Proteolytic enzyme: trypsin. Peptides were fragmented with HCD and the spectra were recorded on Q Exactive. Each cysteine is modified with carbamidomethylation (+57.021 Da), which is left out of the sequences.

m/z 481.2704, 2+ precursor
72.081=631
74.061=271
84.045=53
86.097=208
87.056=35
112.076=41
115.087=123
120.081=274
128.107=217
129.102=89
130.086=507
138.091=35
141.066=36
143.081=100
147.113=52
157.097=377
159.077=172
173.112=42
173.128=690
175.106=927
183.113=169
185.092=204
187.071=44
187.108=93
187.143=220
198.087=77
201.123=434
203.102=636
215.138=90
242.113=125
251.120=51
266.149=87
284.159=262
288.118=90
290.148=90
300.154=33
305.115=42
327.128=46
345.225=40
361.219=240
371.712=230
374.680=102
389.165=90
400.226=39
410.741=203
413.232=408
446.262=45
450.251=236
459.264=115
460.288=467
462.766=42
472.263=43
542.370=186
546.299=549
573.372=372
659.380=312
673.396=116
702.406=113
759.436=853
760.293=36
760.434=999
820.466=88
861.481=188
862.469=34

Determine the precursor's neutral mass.
Applying (m/z − 1.00728) × 2 yields 960.526 Da.

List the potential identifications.
1. TTGEIVSVR, probability 99%

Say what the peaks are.
175.106 a2, 759.436 y7, 203.102 b2, 72.081 V immonium, 460.288 y4, 573.372 y5, 74.061 a1, 361.219 y3, 371.712 y7-NH3++, 86.097 L/I immonium, 185.092 b2-H2O, 242.113 b3-H2O, 702.406 y6, 288.118 int(TGE), 389.165 b4, 84.045 E-H2O immonium, 472.263 precursor-H2O++, 300.154 int(GEI)
Likely also present: VTTLSNGLR [z=2] - 201.123 b2, 345.225 y3, 459.264 y4, 546.299 y5, 659.380 y6, 760.434 y7, 861.481 y8